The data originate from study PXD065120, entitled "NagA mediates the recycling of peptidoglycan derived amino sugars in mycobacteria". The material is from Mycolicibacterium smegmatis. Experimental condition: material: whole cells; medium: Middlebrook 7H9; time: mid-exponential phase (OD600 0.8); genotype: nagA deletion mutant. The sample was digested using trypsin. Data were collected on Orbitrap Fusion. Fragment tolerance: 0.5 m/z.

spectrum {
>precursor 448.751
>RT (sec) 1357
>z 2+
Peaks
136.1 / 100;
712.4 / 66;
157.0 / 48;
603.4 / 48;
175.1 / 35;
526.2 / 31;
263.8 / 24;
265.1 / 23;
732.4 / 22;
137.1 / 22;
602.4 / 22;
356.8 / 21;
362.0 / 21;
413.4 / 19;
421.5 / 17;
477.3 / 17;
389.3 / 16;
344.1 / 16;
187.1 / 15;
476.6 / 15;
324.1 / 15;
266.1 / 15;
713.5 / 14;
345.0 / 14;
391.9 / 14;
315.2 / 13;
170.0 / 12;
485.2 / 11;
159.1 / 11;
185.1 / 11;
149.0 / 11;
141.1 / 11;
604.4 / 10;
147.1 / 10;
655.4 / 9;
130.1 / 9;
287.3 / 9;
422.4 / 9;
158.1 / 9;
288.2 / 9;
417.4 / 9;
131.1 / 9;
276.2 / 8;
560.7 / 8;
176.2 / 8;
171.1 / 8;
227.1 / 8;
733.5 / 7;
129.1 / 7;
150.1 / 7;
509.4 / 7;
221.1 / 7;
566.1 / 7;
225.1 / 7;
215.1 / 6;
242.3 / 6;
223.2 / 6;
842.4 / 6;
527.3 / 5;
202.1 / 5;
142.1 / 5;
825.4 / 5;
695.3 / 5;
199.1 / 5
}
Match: ALGEHLTR
Reliability: 99%
Also possible: nothing close
Molecular formula: C38H65N13O12; Intensity explained: 40%; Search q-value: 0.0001; From protein: L-erythrulose 1-kinase (lerK, A0R758); Organism: Mycolicibacterium smegmatis; Precursor neutral mass: 895.487 Da
Peak identities: a(2) or y(1)-H2O at 157.0; y(1) at 175.1; b(2) at 185.1; b(3) at 242.3; y(4)^2+ at 263.8; y(2) at 276.2; y(6)^2+ at 356.8; y(3) at 389.3; y(7)^2+ at 413.4; y(4)-NH3 at 509.4; y(4) at 526.2; y(4) iso1 at 527.3; b(6)-H2O at 603.4; b(6)-H2O iso1 at 604.4; y(5) at 655.4; y(6)-NH3 at 695.3; y(6) at 712.4; y(6) iso1 at 713.5; y(7) at 825.4